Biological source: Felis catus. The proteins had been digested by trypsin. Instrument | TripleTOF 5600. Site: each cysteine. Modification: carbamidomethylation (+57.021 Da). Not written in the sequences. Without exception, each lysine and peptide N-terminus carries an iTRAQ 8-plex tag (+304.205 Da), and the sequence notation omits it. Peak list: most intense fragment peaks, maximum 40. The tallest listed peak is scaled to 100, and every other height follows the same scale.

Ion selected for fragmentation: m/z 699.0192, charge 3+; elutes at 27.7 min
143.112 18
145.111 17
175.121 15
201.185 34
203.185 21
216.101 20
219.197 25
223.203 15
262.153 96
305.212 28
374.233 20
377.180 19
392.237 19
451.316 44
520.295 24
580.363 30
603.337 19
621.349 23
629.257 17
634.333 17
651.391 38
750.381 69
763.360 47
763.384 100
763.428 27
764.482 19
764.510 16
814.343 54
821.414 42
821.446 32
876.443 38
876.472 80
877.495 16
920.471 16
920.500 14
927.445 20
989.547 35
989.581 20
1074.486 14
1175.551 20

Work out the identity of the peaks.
{"y1 +R": 175.121, "y2 +S": 262.153, "y3 +D": 377.180, "y5 +HD": 629.257, "y7 +AN": 814.343, "y8 +L": 927.445, "y9 +F": 1074.486, "y10 +T": 1175.551, "b1 +S": 392.237, "b2 +Q": 520.295, "b3 +T": 621.349, "b4 +E": 750.381, "b5 +A": 821.446, "b6 +V": 920.500, "b3-18": 603.337, "cleaved tag": 305.212}

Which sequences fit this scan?
SQTEAVTFLANHDDSR (very likely)

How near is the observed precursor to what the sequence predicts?
Compared with the calculated m/z (699.0168), the error amounts to +3.5 ppm.